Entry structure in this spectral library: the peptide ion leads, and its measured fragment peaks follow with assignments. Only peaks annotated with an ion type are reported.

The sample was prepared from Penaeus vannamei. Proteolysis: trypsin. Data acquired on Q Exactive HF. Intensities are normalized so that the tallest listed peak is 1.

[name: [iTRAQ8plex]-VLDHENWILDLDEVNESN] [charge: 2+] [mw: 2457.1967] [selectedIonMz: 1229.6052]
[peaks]
133.0609/0.153 (y1)
220.0926/0.177 (y2)
226.0825/0.138 (internal EN-H2O)
229.1184/0.161 (internal LD)
244.0928/0.445 (internal EN)
245.0756/0.181 (internal DE)
331.1253/0.184 (y3-H2O)
343.1618/0.136 (internal EVN)
344.1444/0.216 (internal DLD)
404.2750/0.510 (b1)
457.2293/0.155 (internal LDLD)
473.1882/0.154 (internal DLDE)
517.3576/0.198 (b2)
632.3864/0.523 (b3)
712.8936/0.199 (b9(2+))
761.8904/0.130 (b10-NH3(2+))
769.4473/0.206 (b4)
770.4084/1.000 (b10(2+))
884.4656/0.444 (b12(2+))
898.4933/0.241 (b5)
948.9863/0.210 (b13(2+))
1012.5347/0.307 (b6)
1170.6176/0.170 (a7)
1198.6117/0.361 (b7)
1311.6967/0.310 (b8)
1424.7845/0.127 (b9)
1539.8060/0.139 (b10)
END
Confidence: 0.99